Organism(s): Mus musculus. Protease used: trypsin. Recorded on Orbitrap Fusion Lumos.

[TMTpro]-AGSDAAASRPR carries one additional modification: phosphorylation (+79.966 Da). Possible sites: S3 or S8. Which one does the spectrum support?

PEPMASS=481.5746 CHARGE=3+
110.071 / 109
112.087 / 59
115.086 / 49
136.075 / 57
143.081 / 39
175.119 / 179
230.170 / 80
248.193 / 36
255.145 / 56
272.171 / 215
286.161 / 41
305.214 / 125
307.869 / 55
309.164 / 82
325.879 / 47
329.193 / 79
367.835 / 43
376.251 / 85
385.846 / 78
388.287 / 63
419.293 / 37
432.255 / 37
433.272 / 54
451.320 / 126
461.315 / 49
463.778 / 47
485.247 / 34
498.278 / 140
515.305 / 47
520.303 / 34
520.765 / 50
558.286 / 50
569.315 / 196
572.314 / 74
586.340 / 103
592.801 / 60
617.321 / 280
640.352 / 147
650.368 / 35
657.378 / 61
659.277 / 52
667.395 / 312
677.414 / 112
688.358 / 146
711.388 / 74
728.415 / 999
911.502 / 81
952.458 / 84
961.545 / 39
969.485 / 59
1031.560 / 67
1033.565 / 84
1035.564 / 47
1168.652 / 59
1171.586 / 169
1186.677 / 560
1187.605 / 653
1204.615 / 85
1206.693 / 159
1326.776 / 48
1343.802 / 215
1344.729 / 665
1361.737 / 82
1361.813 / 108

Site assignment: S3 ([TMTpro]-AGS[Phospho]DAAASRPR). Evidence: y6++ at 329.193, y5 at 586.340 and y7 at 728.415. Fits S3. Does not fit S8.

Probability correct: 99%
Peak labels: 175.119: y1 +R | 272.171: y2 +P | 515.305: y4 +SR | 586.340: y5 +A | 657.378: y6 +A | 329.193: y6++ | 728.415: y7 +A | 376.251: b1 +[TMTpro]-A | 433.272: b2 +G | 255.145: y2-NH3 | 498.278: y4-NH3 | 569.315: y5-NH3 | 640.352: y6-NH3 | 711.388: y7-NH3 | 969.485: y10-H3PO4 | 485.247: y10-H3PO4++ | 617.321: b4-H3PO4 | 688.358: b5-H3PO4 | 112.087: R-NH3 immonium | 305.214: whole tag